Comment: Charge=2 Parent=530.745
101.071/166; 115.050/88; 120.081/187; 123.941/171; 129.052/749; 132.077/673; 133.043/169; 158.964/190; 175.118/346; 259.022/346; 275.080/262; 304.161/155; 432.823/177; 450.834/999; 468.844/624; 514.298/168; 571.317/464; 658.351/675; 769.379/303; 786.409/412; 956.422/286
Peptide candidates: {"NC(+57.02)QSGPLER": 0.99}
PTMs: carbamidomethylation on C2 | Molecular formula: C41H69N15O16S | Backbone bonds with an ion: 6 of 8 | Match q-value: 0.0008 | Protein match: Pro-epidermal growth factor (Egf, P07522) | Protein positions: 26-34 | Organism: Rattus norvegicus
Ions assigned: [(175.118, "y(1)"), (304.161, "y(2)"), (514.298, "y(4)"), (571.317, "y(5)"), (658.351, "y(6)"), (786.409, "y(7)"), (275.080, "b(2)"), (769.379, "y(7)-NH3"), (101.071, "imm. Q"), (133.043, "imm. C(cam)")]

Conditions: Material from Rattus norvegicus was analysed. Conditions of this sample: method: nanoLC-MS/MS, data-dependent acquisition, label-free. Proteolysis was carried out with trypsin.